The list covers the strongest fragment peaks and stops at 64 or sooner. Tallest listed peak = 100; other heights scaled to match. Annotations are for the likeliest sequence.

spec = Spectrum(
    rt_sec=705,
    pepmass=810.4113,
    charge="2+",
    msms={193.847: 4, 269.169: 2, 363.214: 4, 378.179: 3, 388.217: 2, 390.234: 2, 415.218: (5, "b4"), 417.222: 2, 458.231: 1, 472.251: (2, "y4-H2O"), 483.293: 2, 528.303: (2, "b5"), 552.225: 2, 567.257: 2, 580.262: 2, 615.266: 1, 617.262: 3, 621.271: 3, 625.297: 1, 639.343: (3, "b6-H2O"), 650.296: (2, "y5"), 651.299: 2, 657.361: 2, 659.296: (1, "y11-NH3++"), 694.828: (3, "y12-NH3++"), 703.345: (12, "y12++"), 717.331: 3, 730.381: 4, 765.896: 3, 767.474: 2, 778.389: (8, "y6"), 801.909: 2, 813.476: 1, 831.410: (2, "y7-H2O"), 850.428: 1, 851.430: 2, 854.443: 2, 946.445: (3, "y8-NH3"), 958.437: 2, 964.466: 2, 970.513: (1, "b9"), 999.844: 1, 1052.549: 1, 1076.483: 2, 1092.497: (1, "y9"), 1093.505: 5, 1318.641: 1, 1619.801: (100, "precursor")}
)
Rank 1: LTAEIENAKC[Carbamidomethyl]QNTK (90%)
Mods: carbamidomethylation on C10 | Formula: C66H114N20O25S | Matched intensity: 66% | Bond coverage: 5 of 13 | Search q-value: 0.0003

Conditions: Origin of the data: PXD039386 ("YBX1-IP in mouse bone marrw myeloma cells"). Organism(s): Mus musculus. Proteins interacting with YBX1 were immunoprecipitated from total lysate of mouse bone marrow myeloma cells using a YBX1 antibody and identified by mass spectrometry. Protein cleavage by trypsin. Spectra were recorded on Q Exactive HF using CID fragmentation.